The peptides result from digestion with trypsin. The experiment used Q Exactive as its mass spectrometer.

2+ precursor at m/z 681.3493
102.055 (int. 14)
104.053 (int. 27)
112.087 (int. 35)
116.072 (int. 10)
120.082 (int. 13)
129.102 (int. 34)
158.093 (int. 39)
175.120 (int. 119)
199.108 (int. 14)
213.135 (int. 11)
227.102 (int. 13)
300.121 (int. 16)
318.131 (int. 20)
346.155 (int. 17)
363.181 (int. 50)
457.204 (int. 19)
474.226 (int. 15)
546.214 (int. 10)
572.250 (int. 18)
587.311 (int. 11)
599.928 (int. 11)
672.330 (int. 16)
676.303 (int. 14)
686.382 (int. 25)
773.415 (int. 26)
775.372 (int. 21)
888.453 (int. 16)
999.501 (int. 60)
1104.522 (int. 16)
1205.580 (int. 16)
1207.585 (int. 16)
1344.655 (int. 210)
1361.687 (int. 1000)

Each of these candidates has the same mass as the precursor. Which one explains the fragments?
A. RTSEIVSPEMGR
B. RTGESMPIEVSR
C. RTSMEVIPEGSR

Answer A: RTSEIVSPEMGR. Matched b and y fragment ions: 12 for A, 3 for B and 3 for C.

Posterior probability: 0.99
Assignments:
m/z 175.120: y1
m/z 363.181: y3
m/z 676.303: y6
m/z 775.372: y7
m/z 888.453: y8
m/z 1104.522: y10
m/z 1205.580: y11
m/z 474.226: b4
m/z 587.311: b5
m/z 686.382: b6
m/z 773.415: b7
m/z 999.501: b9
m/z 158.093: y1-NH3
m/z 346.155: y3-NH3
m/z 572.250: y5-NH3
m/z 457.204: b4-NH3
m/z 672.330: p-H2O^2
m/z 102.055: immonium E
m/z 104.053: immonium M
m/z 112.087: immonium R-NH3